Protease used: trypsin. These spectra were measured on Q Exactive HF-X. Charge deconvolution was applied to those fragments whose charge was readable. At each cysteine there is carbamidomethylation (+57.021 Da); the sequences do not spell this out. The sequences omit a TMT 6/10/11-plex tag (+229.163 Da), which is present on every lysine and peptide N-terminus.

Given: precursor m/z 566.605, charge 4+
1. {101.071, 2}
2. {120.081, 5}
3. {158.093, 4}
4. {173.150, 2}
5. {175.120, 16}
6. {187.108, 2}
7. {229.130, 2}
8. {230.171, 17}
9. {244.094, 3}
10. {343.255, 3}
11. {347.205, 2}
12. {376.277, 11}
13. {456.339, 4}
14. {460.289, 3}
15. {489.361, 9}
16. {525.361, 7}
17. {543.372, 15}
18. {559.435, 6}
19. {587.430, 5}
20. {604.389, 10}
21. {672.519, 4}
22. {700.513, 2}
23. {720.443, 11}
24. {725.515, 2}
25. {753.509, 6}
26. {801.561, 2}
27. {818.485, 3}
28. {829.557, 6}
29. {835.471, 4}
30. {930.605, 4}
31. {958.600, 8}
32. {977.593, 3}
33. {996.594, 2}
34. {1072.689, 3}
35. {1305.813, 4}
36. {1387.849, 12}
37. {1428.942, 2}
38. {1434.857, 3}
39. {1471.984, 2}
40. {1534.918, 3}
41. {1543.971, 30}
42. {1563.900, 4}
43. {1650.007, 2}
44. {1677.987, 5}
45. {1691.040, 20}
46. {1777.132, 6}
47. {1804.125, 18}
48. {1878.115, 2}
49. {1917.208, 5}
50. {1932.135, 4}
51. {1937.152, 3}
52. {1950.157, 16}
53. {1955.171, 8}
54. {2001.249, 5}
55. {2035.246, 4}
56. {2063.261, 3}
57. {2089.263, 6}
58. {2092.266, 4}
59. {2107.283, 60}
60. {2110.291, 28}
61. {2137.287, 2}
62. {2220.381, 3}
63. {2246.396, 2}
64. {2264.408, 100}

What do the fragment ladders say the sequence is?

The 4+ precursor ion, m/z 566.605, has neutral mass 2262.391 Da.

From the C-terminus, the y series, with water plus one proton (19.018) as its origin:
y1 175.120: +156.102 = R
y3 347.205: +172.085 = tentatively A + T, order unknown
y4 460.289: +113.084 = L/I
y6 720.443: +260.154 = tentatively F + L/I, order unknown
y7 835.471: +115.028 = D
y9 1305.813: +470.342 = tentatively K(+229.16) + L/I, order unknown
y10 1434.857: +129.044 = E
y11 1563.900: +129.043 = E
The whole peptide (MH+) lies 699.50 above the last y ion, matching tentatively K(+229.16) + L/I, after taking off the terminal +229.16, order unknown

The b-ion series, read from the N-terminus, with a start of 1.007 (one proton):
b1 587.430: +586.423 = K(+229.16) with the terminal +229.16
b2 700.513: +113.083 = L/I
b3 829.557: +129.044 = E
b4 958.600: +129.043 = E
b6 1428.942: +470.342 = tentatively K(+229.16) + L/I, order unknown
b7 1543.971: +115.029 = D
b8 1691.040: +147.069 = F
b9 1804.125: +113.085 = L/I
b10 1917.208: +113.083 = L/I
Last b ion to whole peptide (MH+, less water): 328.18 = unidentified residues

From these steps alone: KLEE{470.342}DFLL{172.085}R. L = Leu or Ile.

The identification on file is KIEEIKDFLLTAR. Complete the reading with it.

470.342 = IK[TMT6plex] (calculated 470.342)
172.085 = TA (calculated 172.085)
Peptide mass: 2262.392 Da (calculated).

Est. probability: 0.99
Annotation: immonium F at 120.081, y1-NH3 at 158.093, y1 at 175.120, y2-NH3 at 229.130, cleaved tag at 230.171, y3 at 347.205, y4 at 460.289, a1 at 559.435, b1 at 587.430, a2 at 672.519, b2 at 700.513, y6 at 720.443, a3 at 801.561, b3 at 829.557, y7 at 835.471, a4 at 930.605, b4 at 958.600, y9 at 1305.813, b6 at 1428.942, y10 at 1434.857, b7 at 1543.971, y11 at 1563.900, b8 at 1691.040, b9 at 1804.125, b10 at 1917.208